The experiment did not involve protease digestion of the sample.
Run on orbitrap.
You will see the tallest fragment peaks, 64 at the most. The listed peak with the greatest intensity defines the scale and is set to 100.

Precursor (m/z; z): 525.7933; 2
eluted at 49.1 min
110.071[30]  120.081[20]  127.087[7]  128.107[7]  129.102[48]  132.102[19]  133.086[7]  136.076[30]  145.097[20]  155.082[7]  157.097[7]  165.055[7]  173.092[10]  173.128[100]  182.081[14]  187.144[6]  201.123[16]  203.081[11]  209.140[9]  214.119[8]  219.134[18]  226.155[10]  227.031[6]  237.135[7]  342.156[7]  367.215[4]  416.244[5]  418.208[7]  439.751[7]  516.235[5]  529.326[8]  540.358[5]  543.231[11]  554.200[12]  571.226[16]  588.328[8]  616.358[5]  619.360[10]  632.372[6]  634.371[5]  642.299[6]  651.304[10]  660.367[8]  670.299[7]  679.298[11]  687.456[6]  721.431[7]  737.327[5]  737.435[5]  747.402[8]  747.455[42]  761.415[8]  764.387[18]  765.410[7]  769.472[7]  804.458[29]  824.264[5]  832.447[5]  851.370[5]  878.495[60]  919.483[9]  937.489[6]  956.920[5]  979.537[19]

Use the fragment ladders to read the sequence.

A precursor at m/z 525.7933 with charge 2+ means a neutral mass of 1049.572 Da.

The y-ion series, read from the C-terminus, with a start of 19.018 (water plus a proton):
y1 132.102: +113.084 = L/I
y2 219.134: +87.032 = S
y? 619.360: +400.226 = a stretch of undetermined residues
y? 747.455: +128.095 = K
y? 878.495: +131.040 = M
y? 979.537: +101.042 = T
Taking the last y ion from MH+ leaves 71.04 = A

Reading from the N-terminal end, the b series starts at a proton (1.007):
b2 173.092: +172.085 = a mass that would fit A + T
b? 588.328: +415.236 = a stretch of undetermined residues
b? 832.447: +244.119 = a mass that would fit F + P, or L/I + M
b? 919.483: +87.036 = S
From: last b ion; to: whole peptide (MH+ - H2O); difference: 113.09 = L/I

The complement of y 619.360 lies 156.10 from b 588.328: R

These singly charged ions give only part of the sequence: ATMKR{244.119}SL. Mass does not tell L from I, so L stands for either.

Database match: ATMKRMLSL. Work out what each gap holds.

- ML: calculated 244.125, observed 244.119
Its calculated mass is 1049.573 Da, and the precursor gives 1049.572.

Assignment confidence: very strong
Identified fragments:
132.102: y1
145.097: a2
155.082: b2-H2O
173.092: b2
201.123: y2-H2O
219.134: y2
416.244: MKR internal
439.751: y7++
529.326: KRML internal
588.328: b5
619.360: y5
747.455: y6
804.458: a7
832.447: b7
878.495: y7
919.483: b8
979.537: y8